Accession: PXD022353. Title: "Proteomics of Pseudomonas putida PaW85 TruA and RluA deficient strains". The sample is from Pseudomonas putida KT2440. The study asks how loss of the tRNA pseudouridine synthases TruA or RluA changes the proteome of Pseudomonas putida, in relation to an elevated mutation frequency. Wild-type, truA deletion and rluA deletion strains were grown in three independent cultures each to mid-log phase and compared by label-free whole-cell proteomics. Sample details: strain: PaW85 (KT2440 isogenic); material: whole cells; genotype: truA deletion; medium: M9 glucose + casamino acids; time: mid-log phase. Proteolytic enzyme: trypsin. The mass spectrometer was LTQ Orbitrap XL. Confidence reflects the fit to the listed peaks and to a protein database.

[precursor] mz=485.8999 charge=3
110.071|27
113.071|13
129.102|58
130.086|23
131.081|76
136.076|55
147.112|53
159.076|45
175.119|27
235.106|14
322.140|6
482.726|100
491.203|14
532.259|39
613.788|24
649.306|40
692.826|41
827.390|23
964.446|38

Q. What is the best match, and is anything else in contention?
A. ASAYVHEEHDAVK
Probability: 99%

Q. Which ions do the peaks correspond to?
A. 482.726: y8(2+), 131.081: a2, 129.102: y1-18, 136.076: Y immonium, 147.112: y1, 159.076: b2, 692.826: y12(2+), 649.306: y11(2+), 532.259: y9(2+), 964.446: y8, 110.071: H immonium, 613.788: y10(2+), 827.390: y7, 130.086: y1-17, 235.106: int(AY), 322.140: int(SAY)

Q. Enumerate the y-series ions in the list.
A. y1, y7, y8, y9, y10, y11 and y12.

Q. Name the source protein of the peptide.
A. Glutamyl-tRNA reductase (hemA, Q88PW6), residues 84 to 96.

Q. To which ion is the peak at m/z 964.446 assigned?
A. m/z 964.446 corresponds to y8, i.e. the last 8 residues (HEEHDAVK), charge 1+.